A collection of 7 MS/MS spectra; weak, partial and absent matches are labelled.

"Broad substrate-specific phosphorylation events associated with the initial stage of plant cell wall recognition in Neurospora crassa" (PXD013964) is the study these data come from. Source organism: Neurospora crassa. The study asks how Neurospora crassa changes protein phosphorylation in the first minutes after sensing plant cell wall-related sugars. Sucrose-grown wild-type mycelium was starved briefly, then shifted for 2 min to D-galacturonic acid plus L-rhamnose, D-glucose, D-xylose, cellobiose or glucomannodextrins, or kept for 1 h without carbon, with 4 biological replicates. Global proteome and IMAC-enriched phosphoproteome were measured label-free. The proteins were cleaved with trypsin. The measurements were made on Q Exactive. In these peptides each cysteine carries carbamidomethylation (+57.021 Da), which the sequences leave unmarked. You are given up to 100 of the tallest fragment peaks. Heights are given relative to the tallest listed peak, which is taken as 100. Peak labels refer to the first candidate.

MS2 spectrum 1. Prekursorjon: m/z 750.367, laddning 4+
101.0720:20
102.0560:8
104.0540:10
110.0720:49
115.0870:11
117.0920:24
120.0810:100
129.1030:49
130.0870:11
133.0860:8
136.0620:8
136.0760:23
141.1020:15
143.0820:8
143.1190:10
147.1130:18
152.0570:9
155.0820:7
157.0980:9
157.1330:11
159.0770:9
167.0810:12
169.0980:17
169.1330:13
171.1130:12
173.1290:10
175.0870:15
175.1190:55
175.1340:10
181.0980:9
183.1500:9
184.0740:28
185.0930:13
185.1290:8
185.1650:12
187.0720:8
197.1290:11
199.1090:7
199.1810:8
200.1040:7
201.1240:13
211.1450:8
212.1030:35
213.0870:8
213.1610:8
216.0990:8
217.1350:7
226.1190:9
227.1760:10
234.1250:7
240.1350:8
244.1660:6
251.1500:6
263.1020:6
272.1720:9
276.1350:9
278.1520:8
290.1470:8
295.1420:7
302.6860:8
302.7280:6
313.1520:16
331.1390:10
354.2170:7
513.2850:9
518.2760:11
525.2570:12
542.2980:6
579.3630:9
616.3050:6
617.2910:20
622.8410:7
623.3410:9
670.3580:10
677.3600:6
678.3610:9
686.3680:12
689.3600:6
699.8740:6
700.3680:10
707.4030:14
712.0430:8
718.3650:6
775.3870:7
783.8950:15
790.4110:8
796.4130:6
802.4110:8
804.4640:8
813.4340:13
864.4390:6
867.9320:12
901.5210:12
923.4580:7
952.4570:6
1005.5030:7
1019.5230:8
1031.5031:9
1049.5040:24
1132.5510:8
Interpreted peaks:
175.12 y1 +R
290.15 y2 +D
617.29 y5 +PTE
952.46 y8 +PHT
1049.50 y9 +P
525.26 y9++
185.13 b2 +LA
1031.50 y9-H2O
1132.55 y10-H3PO4
783.90 y14-H3PO4++
867.93 y16-H3PO4++
1005.50 y18-H3PO4++
157.13 a2
295.14 internal PNT-H2O
313.15 internal PNT
542.30 internal PPSLF
670.36 internal PPSLFQ
101.07 imm. Q
102.06 imm. E
110.07 imm. H
120.08 imm. F
Potential peptides:
#1 LAPNTPPSLFQPAPSHIT[Phospho]PPHTPTEDR	leaning
#2 LAPNTPPSLFQPAPS[Phospho]HITPPHTPTEDR	doubtful
Protein match: Trehalose phosphate synthase (NCU00793, Q7SFT8)

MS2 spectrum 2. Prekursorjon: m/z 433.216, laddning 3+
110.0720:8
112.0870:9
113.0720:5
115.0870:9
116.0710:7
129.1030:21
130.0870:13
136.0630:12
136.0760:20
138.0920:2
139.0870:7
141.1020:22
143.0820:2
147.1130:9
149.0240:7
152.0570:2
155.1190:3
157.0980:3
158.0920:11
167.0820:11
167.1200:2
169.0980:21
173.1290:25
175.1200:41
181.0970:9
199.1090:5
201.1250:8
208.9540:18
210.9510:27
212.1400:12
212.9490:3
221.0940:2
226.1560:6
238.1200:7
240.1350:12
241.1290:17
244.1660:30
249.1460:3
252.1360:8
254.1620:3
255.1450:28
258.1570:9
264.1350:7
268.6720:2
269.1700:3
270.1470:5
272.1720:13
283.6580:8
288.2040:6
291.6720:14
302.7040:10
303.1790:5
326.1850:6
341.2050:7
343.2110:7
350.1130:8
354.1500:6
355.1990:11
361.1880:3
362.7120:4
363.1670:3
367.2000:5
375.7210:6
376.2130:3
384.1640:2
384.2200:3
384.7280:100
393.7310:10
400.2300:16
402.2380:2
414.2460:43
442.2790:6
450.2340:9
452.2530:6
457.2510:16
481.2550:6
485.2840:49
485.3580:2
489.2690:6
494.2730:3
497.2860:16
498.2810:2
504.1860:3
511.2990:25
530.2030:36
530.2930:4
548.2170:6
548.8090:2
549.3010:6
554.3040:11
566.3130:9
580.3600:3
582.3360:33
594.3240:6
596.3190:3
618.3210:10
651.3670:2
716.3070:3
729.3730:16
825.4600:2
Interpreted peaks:
175.12 y1 +R
272.17 y2 +P
343.21 y3 +A
414.25 y4 +A
485.28 y5 +A
582.34 y6 +P
291.67 y6++
375.72 y8++ +PA
169.10 b2 +AP
270.15 b3 +T
367.20 b4 +P
548.22 b5 +T[Phospho]
716.31 b7 +PA
158.09 y1-NH3
254.16 y2-H2O
255.15 y2-NH3
326.19 y3-NH3
252.14 b3-H2O
450.23 b5-H3PO4
530.20 b5-H2O
618.32 b7-H3PO4
141.10 a2
240.14 internal APA
350.11 internal T[Phospho]PA
112.09 imm. R-NH3
Potential peptides:
#1 APTPT[Phospho]PAPAAAPR	tentative
#2 APT[Phospho]PTPAPAAAPR	tentative
Protein match: NTF2 and RRM domain-containing protein (NCU07574, Q7S118)

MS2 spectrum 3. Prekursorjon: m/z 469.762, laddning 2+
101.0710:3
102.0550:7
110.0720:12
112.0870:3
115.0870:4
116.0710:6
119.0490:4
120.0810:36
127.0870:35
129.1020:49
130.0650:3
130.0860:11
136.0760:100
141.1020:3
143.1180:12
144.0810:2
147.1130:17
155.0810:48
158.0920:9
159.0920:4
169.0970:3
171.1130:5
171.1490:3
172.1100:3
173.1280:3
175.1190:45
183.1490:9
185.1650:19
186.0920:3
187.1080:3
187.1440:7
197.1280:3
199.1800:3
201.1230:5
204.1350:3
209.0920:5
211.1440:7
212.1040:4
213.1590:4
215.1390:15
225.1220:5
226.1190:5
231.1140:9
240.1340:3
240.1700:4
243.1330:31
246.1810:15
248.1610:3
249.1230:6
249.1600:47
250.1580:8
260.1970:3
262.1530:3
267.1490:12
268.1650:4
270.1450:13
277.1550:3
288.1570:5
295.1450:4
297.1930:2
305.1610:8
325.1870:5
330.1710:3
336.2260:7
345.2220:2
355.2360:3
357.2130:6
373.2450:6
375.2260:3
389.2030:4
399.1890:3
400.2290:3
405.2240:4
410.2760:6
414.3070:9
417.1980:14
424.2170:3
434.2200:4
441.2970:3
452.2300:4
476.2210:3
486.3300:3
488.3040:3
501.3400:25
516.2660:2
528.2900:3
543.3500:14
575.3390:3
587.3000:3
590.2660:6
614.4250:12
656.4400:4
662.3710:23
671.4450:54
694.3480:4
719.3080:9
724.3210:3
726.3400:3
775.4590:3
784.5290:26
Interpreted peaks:
147.11 y1 +K
246.18 y2 +V
375.23 y3 +E
488.30 y4 +L
575.34 y5 +S
662.37 y6 +S
775.46 y7 +I
277.16 b2 +YI
129.10 y1-H2O
130.09 y1-NH3
357.21 y3-H2O
249.16 a2
270.15 internal ISS-H2O
288.16 internal ISS
417.20 internal SSLE
102.06 imm. E
136.08 imm. Y
Potential peptides:
#1 YISSLEVK	confident
Theoretical neutral mass: 937.5120 Da
Protein match: DNA-directed RNA polymerase subunit (NCU01638, F5HFM2)

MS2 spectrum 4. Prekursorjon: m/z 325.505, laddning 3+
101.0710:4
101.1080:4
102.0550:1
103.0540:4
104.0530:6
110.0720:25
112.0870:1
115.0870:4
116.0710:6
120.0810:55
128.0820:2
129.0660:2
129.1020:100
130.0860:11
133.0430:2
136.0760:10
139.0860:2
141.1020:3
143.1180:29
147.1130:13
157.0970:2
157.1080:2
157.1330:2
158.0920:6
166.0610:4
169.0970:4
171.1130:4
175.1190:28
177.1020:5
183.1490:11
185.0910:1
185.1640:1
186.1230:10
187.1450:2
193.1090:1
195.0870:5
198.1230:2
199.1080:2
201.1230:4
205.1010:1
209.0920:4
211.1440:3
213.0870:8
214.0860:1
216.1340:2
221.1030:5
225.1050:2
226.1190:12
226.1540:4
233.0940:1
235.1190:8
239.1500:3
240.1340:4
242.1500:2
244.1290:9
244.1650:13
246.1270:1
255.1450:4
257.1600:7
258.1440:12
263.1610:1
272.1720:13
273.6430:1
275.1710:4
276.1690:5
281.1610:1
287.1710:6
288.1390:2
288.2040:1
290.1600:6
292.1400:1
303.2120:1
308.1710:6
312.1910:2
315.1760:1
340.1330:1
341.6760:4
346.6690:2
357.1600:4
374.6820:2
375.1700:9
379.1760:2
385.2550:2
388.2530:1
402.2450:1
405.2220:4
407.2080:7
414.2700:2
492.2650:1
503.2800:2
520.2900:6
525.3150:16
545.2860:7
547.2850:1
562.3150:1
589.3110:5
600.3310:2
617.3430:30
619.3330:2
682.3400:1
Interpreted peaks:
147.11 y1 +K
275.17 y2 +Q
388.25 y3 +I
503.28 y4 +D
600.33 y5 +P
244.13 b2 +DK
375.17 b3 +M
129.10 y1-H2O
130.09 y1-NH3
257.16 y2-H2O
258.14 y2-NH3
226.12 b2-H2O
357.16 b3-H2O
216.13 a2
101.07 imm. Q
101.11 imm. K
104.05 imm. M
Potential peptides:
#1 DKMPDIQK	fairly confident
Theoretical neutral mass: 973.4903 Da
Protein match: Prefoldin subunit 3 (NCU02264, V5IMP3)

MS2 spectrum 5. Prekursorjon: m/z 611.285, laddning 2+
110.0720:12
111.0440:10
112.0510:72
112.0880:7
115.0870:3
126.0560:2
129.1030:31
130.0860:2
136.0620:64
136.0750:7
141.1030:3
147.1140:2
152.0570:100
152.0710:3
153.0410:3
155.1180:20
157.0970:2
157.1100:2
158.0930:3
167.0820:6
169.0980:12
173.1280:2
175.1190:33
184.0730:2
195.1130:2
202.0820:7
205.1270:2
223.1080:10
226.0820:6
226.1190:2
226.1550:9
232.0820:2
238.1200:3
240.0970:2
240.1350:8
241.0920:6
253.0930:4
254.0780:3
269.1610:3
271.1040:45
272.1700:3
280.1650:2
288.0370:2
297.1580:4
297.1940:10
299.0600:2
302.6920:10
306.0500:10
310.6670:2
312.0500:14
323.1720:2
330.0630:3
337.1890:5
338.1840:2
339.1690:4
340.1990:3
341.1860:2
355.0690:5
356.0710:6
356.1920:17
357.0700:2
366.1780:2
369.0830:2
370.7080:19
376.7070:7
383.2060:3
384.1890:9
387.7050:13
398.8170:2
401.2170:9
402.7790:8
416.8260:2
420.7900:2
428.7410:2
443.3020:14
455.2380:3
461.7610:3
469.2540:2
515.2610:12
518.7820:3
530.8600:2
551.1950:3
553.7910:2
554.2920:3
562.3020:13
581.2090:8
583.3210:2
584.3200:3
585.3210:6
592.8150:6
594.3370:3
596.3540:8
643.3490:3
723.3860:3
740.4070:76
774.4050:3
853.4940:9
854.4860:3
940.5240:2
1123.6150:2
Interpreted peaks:
175.12 y1 +R
401.22 y3 +PE
515.26 y4 +N
643.35 y5 +K
740.41 y6 +P
370.71 y6++
853.49 y7 +I
202.08 b2 +SN
369.08 b3 +S[Phospho]
157.11 y1-H2O
158.09 y1-NH3
383.21 y3-H2O
461.76 y8-H3PO4++
518.78 y9-H3PO4++
184.07 b2-H2O
271.10 b3-H3PO4
384.19 b4-H3PO4
723.39 b7-H3PO4
562.30 precursor-H3PO4++
340.20 internal PKN
112.09 imm. R-NH3
Potential peptides:
#1 SNS[Phospho]IPKNPER	fairly confident
Theoretical neutral mass: 1220.5551 Da
Protein match: Protein kinase (stk-49, Q7S6G1)

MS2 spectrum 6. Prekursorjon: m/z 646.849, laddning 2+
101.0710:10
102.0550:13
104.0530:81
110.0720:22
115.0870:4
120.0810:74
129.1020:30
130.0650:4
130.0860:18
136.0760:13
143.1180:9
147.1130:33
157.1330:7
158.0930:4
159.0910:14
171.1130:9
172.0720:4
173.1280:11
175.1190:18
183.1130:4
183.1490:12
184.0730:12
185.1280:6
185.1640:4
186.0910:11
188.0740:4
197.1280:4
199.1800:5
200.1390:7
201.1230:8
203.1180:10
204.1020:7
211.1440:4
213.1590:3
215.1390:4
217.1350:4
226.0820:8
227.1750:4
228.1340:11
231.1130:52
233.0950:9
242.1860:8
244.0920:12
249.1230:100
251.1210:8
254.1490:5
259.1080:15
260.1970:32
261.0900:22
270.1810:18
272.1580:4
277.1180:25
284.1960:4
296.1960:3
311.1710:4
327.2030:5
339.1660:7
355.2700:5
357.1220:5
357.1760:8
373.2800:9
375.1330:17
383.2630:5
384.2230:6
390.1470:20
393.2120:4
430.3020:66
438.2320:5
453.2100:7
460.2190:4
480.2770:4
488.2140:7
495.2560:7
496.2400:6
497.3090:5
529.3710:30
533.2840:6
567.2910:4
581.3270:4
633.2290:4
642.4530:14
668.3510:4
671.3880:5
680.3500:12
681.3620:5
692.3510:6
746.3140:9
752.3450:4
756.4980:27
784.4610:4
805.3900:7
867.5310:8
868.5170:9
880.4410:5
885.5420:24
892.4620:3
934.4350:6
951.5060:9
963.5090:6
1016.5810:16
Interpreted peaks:
147.11 y1 +K
260.20 y2 +L
373.28 y3 +L
430.30 y4 +G
529.37 y5 +V
642.45 y6 +L
756.50 y7 +N
885.54 y8 +E
1016.58 y9 +M
277.12 b2 +EF
129.10 y1-H2O
130.09 y1-NH3
242.19 y2-H2O
355.27 y3-H2O
867.53 y8-H2O
868.52 y8-NH3
259.11 b2-H2O
390.15 b3-H2O
633.23 b5-H2O
746.31 b6-H2O
102.06 a1
249.12 a2
143.12 internal GL-CO
171.11 internal GL
185.16 internal LV-CO
199.18 internal LL-CO
200.14 internal NL-CO
213.16 internal LV
226.08 internal EN-H2O
227.18 internal LL
228.13 internal NL
233.10 internal ME-CO
244.09 internal EN
261.09 internal ME
270.18 internal LVG
284.20 internal GLL
327.20 internal NLV
339.17 internal ENL-H2O
357.12 internal MEN-H2O
357.18 internal ENL
375.13 internal MEN
383.26 internal LVGL
384.22 internal NLVG
488.21 internal MENL
104.05 imm. M
120.08 imm. F
Potential peptides:
#1 EFMENLVGLLK	confident
Theoretical neutral mass: 1291.6846 Da
Protein match: Vacuolar protein sorting-associated protein 27 (vps27, Q7RZJ2)

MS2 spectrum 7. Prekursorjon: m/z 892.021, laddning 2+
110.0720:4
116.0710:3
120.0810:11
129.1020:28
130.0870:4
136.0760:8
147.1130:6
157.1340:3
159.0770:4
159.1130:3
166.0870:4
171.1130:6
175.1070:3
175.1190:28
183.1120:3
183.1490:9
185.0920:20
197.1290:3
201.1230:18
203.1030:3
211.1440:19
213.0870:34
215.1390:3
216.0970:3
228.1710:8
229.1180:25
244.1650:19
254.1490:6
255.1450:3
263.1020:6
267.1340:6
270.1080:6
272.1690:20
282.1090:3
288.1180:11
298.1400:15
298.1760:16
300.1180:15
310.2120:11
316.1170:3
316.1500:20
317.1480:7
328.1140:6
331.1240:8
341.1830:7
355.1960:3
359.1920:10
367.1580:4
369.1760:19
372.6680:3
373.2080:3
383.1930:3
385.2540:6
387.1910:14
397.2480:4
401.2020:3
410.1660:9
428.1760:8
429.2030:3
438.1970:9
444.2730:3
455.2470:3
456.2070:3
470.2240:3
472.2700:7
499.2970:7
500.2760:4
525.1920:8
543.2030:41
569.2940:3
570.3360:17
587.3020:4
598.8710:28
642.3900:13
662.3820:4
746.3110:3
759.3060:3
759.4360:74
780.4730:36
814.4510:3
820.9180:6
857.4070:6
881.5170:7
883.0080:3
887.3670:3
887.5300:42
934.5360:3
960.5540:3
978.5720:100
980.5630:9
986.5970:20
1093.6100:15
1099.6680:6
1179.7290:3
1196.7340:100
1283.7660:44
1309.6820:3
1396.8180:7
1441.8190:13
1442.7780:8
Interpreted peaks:
175.12 y1 +R
662.38 y6
759.44 y7 +P
887.53 y8 +K
444.27 y8++
986.60 y9 +V
1196.73 y11 +PL
598.87 y11++
1283.77 y12 +S
642.39 y12++
229.12 b2 +VE
316.15 b3 +S
387.19 b4 +A
500.28 b5 +L
587.30 b6 +S
298.14 b3-H2O
369.18 b4-H2O
569.29 b6-H2O
201.12 a2
359.19 a4
883.01 precursor-H2O++
159.08 internal SA
183.15 internal PL-CO
185.09 internal SP
197.13 internal TL-H2O
211.14 internal PL
215.14 internal TL
228.17 internal VK
270.11 internal ESA-H2O
288.12 internal ESA
298.18 internal LSP
310.21 internal PLV
401.20 internal ESAL
Potential peptides:
#1 VESALSPLVKPSVSTLR	confident
Theoretical neutral mass: 1782.0251 Da
Protein match: Pyrroline-5-carboxylate reductase (pro-1, Q12641)